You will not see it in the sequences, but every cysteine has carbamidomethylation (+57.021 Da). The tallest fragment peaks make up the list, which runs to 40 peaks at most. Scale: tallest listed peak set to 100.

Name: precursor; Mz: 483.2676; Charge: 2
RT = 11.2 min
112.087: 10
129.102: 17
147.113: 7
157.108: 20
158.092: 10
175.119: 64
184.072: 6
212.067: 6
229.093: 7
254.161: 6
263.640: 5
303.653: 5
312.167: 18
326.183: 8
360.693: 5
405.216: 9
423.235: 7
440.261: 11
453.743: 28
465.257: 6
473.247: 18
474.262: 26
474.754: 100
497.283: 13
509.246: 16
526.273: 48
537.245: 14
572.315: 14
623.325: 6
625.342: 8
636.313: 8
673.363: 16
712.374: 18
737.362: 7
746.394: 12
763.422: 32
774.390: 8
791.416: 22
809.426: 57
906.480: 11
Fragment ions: 175.12 y1 +R, 440.26 y4 +PPA, 497.28 y5 +G, 625.34 y6 +Q, 712.37 y7 +S, 809.43 y8 +P, 405.22 y8^2, 254.16 b2 +RP, 526.27 b5 +SQG, 263.64 b5^2, 623.33 b6 +P, 312.17 b6^2, 360.69 b7^2 +P, 791.42 b8 +A, 157.11 y1-H2O, 158.09 y1-NH3, 326.18 y3-NH3, 423.24 y4-NH3, 509.25 b5-NH3, 303.65 b6-NH3^2, 774.39 b8-NH3, 763.42 a8, 474.26 p-H2O^2, 474.75 p-NH3^2, 112.09 immonium R-NH3
ID: RPSQGPPAR - 0.99
Error: +0.4 ppm | Explained intensity: 75% | Bond coverage: 8 of 8 | Protein match: 182 kDa tankyrase-1-binding protein (TNKS1BP1, Q9C0C2) | Position in protein: 1543-1551 | Organism: Homo sapiens | Observed mass: 964.521 Da | Order not shown by the fragments: none

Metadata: organism=Homo sapiens. Recorded for this sample: clinical group: histologically normal; time: adult; material: testis; extract: basic reversed-phase peptide fractionation; method: basic reversed-phase fractionation, LTQ Orbitrap Elite; fraction: 09. Proteolysis: trypsin. Fragmentation method: HCD.